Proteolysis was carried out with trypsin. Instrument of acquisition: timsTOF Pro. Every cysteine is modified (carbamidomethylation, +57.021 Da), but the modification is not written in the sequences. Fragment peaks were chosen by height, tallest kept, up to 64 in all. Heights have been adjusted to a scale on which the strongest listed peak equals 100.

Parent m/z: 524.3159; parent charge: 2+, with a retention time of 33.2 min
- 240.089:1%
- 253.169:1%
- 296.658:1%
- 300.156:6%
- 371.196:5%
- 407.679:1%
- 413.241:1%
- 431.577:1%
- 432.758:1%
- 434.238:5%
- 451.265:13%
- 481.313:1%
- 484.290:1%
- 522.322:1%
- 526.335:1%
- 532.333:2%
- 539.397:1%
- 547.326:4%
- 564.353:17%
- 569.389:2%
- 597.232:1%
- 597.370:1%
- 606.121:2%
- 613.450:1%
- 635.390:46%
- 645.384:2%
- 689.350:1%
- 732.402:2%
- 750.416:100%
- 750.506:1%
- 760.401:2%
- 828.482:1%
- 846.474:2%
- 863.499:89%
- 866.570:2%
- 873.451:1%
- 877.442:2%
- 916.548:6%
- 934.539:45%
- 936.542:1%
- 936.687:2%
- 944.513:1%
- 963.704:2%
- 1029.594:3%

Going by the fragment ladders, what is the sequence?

The precursor, m/z 524.3159 with charge state 2+, has neutral mass 1046.617 Da.

Start at 19.018 (water plus a proton) and follow the y series from the C-terminus:
y(n) 451.265: +432.247 = an open gap
y(n) 564.353: +113.088 = L/I
y(n) 635.390: +71.037 = A
y(n) 750.416: +115.026 = D
y(n) 863.499: +113.083 = L/I
y(n) 934.539: +71.040 = A
Interval from the last y ion to the full peptide (MH+): 113.09 = L/I

From these steps alone: LALDAL<432.247>. I and L are not distinguished.

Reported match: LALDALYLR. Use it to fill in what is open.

Gap 432.247 -> YLR (432.249)
The peptide's calculated mass is 1046.612 Da.

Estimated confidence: firm
Peak labels:
int. ALD: 300.156
int. ALDA: 371.196
b4+: 413.241
y3-NH3+: 434.238
y3+: 451.265
y4-NH3+: 547.326
y4+: 564.353
y5+: 635.390
y6-H2O+: 732.402
y6+: 750.416
y7-NH3+: 846.474
y7+: 863.499
y8+: 934.539